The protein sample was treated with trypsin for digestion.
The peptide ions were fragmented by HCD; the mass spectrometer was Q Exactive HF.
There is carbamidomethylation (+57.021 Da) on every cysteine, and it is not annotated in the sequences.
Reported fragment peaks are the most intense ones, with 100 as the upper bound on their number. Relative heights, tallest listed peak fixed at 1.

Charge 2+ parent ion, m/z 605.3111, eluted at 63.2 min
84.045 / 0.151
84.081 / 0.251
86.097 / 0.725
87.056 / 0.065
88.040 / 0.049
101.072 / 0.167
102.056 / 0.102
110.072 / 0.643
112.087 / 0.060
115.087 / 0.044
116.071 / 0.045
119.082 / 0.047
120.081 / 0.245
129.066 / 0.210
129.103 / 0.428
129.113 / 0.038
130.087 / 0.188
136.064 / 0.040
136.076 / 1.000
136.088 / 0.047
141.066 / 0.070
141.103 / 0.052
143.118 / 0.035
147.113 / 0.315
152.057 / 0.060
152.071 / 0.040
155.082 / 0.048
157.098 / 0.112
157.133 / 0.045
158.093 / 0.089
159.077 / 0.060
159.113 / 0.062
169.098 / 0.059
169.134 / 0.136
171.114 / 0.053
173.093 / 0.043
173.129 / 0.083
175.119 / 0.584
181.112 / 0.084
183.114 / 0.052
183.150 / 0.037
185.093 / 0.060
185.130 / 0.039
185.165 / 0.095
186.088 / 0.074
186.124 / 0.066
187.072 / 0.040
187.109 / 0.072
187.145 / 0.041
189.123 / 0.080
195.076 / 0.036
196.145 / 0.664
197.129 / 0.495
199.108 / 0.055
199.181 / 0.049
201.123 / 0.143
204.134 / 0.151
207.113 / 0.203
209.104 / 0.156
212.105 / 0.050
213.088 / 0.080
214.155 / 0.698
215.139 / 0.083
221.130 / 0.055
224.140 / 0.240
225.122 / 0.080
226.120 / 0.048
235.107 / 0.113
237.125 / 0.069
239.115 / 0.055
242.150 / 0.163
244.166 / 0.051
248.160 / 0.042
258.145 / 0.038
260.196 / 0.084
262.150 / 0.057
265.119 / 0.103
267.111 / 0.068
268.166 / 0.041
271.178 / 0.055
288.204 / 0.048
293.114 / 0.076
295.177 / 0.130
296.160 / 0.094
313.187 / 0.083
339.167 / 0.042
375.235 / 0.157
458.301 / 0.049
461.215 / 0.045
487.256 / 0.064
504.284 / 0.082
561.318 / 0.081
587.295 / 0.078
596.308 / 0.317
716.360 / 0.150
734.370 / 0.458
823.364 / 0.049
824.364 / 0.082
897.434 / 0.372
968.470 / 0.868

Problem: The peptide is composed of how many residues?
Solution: Residue count: 10.

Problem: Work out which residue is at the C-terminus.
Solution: Arginine (R)

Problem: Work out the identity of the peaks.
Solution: 84.045 (imm. E-H2O) | 86.097 (imm. L/I) | 101.072 (a1) | 102.056 (imm. E) | 112.087 (imm. R-NH3) | 129.113 (imm. R) | 136.076 (imm. Y) | 157.133 (IA-CO internal) | 158.093 (y1-NH3) | 173.129 (SL-CO internal) | 175.119 (y1) | 183.114 (SL-H2O internal) | 185.130 (IA internal) | 201.123 (SL internal) | 207.113 (AY-CO internal) | 214.155 (a2) | 224.140 (b2-H2O) | 225.122 (b2-NH3) | 235.107 (AY internal) | 242.150 (b2) | 265.119 (YE-CO internal) | 271.178 (y2-NH3) | 288.204 (y2) | 293.114 (YE internal) | 295.177 (b3-H2O) | 296.160 (b3-NH3) | 313.187 (b3) | 375.235 (y3) | 487.256 (y4-NH3) | 504.284 (y4) | 596.308 (precursor-H2O++) | 716.360 (y6-H2O) | 734.370 (y6) | 897.434 (y7) | 968.470 (y8)

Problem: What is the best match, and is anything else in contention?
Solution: QIAYETESLR
Confidence: 0.99

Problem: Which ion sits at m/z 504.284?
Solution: That's y4 at m/z 504.284, in other words the last 4 residues (ESLR), charge 1+.